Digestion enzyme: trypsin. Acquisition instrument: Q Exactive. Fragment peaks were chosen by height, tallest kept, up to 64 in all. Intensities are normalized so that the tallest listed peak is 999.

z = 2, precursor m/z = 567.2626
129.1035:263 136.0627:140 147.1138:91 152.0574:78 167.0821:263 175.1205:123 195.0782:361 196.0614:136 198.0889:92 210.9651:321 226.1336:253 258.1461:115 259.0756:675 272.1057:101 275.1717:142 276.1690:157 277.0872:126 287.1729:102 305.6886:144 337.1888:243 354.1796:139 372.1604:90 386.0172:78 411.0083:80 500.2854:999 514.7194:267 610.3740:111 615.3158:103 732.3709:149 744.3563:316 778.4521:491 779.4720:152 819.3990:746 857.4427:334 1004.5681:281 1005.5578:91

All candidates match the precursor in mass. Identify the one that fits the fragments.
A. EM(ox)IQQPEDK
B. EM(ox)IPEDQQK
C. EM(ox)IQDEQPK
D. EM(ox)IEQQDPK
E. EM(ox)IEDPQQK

E - EM(ox)IEDPQQK.

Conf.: confident
Fragment ions: 147.1138 (y1 +K) | 275.1717 (y2 +Q) | 500.2854 (y4 +PQ) | 615.3158 (y5 +D) | 744.3563 (y6 +E) | 857.4427 (y7 +I) | 277.0872 (b2 +EM(ox)) | 129.1035 (y1-H2O) | 258.1461 (y2-NH3) | 259.0756 (b2-H2O) | 372.1604 (b3-H2O) | 354.1796 (int(PQQ))